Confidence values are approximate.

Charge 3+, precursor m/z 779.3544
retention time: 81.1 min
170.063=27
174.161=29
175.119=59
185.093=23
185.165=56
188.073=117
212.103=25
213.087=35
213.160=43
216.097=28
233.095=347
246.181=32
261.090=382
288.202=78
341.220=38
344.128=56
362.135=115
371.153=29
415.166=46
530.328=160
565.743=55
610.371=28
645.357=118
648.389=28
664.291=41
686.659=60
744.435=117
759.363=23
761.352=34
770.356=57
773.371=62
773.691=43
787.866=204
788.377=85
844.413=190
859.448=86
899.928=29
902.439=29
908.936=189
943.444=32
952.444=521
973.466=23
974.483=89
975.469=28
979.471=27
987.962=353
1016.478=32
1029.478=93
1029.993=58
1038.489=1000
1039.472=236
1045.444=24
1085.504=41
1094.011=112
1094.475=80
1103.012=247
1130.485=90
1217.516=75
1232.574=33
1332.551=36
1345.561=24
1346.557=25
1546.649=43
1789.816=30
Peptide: METASELGREEEDDVDLELR, 0.99
PTMs: none
Formula: C94H154N26O41S
Calculated monoisotopic mass: 2335.0485 Da
Precursor error: -3.1 ppm
Matched intensity: 75%
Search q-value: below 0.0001
Protein: Pre-mRNA-splicing factor SYF1 (Xab2, G3HWW6)
Location: 311-330
Taxon: Cricetulus griseus
Stretches of unproven order: L17-E18
Assigned peaks: 175.12 y_1, 233.10 a_2, 261.09 b_2, 288.20 y_2, 344.13 b_3-H2O, 362.14 b_3, 415.17 b_4-H2O, 530.33 y_4, 645.36 y_5, 744.44 y_6, 759.36 y_12++, 773.69 prec-NH3+++, 787.87 y_13++, 844.41 y_14++, 859.45 y_7, 899.93 y_15-H2O++, 908.94 y_15++, 943.44 y_16-H2O++, 952.44 y_16++, 974.48 y_8, 975.47 b_9, 979.47 y_17-NH3++, 987.96 y_17++, 1029.48 y_18-H2O++, 1029.99 y_18-NH3++, 1038.49 y_18++, 1085.50 y_9-H2O, 1094.01 y_19-H2O++, 1103.01 y_19++, 1232.57 y_10, 1345.56 b_12-NH3, 1346.56 b_12-NH3 iso1

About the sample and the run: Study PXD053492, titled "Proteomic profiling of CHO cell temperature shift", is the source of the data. Sample source (organism): Cricetulus griseus. The sample: strain: CHO-K1 (monoclonal antibody producing); material: cells; medium: SFM-II; treatment: 37 °C (no shift). Protein cleavage by trypsin. Fragmentation: HCD; instrument: Orbitrap Eclipse.